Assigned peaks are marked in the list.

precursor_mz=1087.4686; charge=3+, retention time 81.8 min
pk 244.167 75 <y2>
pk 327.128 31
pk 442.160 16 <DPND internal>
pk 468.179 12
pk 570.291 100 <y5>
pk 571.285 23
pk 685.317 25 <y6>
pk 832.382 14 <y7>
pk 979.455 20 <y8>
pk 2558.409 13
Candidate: FGIAGSGMHC[Carbamidomethyl]NMSLFDAEGNNAFFDPNDPK
Estimated probability: 60%
Lower-ranked matches: nothing close

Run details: The study covers Streptococcus pneumoniae TIGR4 and Streptococcus pneumoniae D39. Sample conditions: strain: D39; genotype: wild type; material: cell lysate; extract: size-exclusion fractions 4-5, >10 kDa, SDS-PAGE band. The proteins had been digested by trypsin. Instrument used: Q Exactive HF.